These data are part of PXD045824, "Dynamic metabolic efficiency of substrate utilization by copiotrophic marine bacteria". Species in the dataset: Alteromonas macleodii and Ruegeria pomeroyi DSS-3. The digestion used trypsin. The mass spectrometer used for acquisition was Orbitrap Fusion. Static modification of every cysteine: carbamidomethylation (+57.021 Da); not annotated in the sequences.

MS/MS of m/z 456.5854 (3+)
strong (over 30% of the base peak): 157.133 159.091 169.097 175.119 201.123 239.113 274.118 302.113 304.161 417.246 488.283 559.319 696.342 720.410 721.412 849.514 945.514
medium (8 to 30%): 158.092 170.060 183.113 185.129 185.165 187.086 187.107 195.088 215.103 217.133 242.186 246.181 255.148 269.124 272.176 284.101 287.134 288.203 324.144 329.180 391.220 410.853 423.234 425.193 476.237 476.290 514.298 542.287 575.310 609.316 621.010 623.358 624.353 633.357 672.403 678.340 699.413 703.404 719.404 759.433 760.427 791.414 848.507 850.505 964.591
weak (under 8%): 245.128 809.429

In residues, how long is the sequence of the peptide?
Its length is 12 residues.

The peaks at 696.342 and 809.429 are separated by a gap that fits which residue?
The match is leucine or isoleucine (L/I): gap 113.087, residue mass 113.084.

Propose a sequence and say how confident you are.
ALTHWSLAALER, probability 99%

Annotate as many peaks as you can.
{"y1": 175.119, "y2": 304.161, "y3": 417.246, "y4": 488.283, "y5": 559.319, "y6": 672.403, "y7": 759.433, "y8": 945.514, "b2": 185.129, "b4": 423.234, "b5": 609.316, "b6": 696.342, "b7": 809.429, "y1-NH3": 158.092, "y2-NH3": 287.134, "y5-NH3": 542.287, "b6-H2O": 678.340, "b7-H2O": 791.414, "a2": 157.133, "int SL-H2O": 183.113, "int SL": 201.123, "int TH": 239.113, "int WS": 274.118, "int HW": 324.144, "int THW": 425.193, "imm W": 159.091}

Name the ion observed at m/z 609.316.
m/z 609.316 is identified as b5, representing the first 5 residues (ALTHW), charge 1+.

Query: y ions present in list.
y1, y2, y3, y4, y5, y6, y7 and y8.

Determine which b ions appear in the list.
b2, b4, b5, b6 and b7.